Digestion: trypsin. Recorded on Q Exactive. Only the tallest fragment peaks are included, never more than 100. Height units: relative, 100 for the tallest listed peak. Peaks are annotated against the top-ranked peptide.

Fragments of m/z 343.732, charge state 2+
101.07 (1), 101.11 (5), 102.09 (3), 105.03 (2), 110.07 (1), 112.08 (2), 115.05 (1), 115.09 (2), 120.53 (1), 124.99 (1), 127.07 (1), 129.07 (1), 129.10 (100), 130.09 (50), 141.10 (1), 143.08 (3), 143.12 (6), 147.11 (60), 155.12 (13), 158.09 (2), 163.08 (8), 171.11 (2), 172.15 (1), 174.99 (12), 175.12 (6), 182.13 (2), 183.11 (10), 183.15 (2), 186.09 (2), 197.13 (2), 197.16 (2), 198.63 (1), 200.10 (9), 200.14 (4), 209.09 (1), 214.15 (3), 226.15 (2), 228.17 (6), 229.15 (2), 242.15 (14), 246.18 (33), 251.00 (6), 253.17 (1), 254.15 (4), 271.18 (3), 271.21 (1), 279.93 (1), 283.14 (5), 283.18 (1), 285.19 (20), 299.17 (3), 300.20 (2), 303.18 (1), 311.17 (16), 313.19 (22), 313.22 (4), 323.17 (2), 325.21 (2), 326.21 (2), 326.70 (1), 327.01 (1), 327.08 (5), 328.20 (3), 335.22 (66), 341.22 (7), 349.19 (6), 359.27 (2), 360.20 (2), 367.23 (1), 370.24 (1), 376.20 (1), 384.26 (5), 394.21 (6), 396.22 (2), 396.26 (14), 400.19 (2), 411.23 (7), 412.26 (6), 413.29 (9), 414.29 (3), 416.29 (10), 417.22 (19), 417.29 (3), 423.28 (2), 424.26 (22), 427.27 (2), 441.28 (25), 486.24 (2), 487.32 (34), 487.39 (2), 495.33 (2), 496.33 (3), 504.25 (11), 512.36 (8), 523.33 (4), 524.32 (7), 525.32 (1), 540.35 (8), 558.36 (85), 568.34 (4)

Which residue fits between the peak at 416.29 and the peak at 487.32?
Taking the difference yields 71.03, in agreement with alanine (A), residue mass 71.04.

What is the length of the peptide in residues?
Residue count: 7.

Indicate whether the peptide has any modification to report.
No, none.

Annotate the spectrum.
147.11 = y1 +K; 246.18 = y2 +V; 359.27 = y3 +I; 416.29 = y4 +G; 487.32 = y5 +A; 558.36 = y6 +A; 200.14 = b2 +KA; 271.18 = b3 +A; 328.20 = b4 +G; 441.28 = b5 +I; 540.35 = b6 +V; 129.10 = y1-H2O; 130.09 = y1-NH3; 228.17 = y2-H2O; 229.15 = y2-NH3; 182.13 = b2-H2O; 183.11 = b2-NH3; 253.17 = b3-H2O; 254.15 = b3-NH3; 311.17 = b4-NH3; 423.28 = b5-H2O; 424.26 = b5-NH3; 523.33 = b6-NH3; 101.11 = a1; 172.15 = a2; 300.20 = a4; 512.36 = a6; 335.22 = prec-NH3(2+); 101.07 = int. AG-CO; 115.09 = int. AA-CO; 129.07 = int. AG; 143.08 = int. AA; 143.12 = int. GI-CO; 171.11 = int. GI; 200.10 = int. AAG; 242.15 = int. AGI; 313.19 = int. AAGI; 341.22 = int. AGIV

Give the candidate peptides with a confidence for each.
KAAGIVK (0.99)

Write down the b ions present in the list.
b2, b3, b4, b5 and b6.